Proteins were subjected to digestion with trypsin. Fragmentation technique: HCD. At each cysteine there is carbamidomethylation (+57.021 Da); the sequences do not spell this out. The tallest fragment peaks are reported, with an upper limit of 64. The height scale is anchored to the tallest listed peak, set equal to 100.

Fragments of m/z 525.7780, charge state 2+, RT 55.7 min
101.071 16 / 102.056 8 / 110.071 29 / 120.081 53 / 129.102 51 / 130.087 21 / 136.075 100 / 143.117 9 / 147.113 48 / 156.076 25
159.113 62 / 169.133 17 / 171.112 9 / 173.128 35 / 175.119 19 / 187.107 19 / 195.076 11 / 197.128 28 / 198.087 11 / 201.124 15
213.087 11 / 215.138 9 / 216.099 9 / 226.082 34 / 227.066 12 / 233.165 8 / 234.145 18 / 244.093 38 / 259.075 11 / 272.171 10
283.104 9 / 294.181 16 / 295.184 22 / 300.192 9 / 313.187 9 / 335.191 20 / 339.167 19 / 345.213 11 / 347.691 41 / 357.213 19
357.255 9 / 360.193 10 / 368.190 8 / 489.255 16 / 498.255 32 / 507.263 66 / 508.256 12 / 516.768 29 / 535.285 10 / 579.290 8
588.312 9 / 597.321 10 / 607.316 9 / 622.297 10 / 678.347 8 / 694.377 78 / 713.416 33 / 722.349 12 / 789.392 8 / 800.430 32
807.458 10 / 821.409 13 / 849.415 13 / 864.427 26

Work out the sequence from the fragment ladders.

The precursor sits at m/z 525.7780 with charge 2+, so the neutral mass is 1049.541 Da.

y ladder, read from the C-terminal end, beginning with water plus a proton (19.018):
y1 147.113: +128.095 = K
y2 234.145: +87.032 = S
y3 335.191: +101.046 = T
y4 498.255: +163.064 = Y
y5 597.321: +99.066 = V
y6 694.377: +97.056 = P
y7 807.458: +113.081 = L/I
Final y -> MH+: 243.09 = a gap, perhaps D + Q, or E + N, or G + W

Partial sequence: (243.09 Da)LPVYTSK. Leu and Ile weigh the same, so both are written L.

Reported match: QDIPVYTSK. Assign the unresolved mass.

243.09 = QD (calculated 243.086)
Whole peptide: calculated 1049.539 Da, measured 1049.541.

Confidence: 0.99
Peak labels: a1 (101.071); y1-18 (129.102); y1-17 (130.087); immonium Y (136.075); y1 (147.113); a2 (216.099); b2-18 (226.082); b2-17 (227.066); y2 (234.145); b2 (244.093); y3 (335.191); b3-18 (339.167); y6^2+ (347.691); int(PVY) (360.193); y4 (498.255); p-18^2+ (516.768); b5-18 (535.285); y5 (597.321); y6 (694.377); y7 (807.458)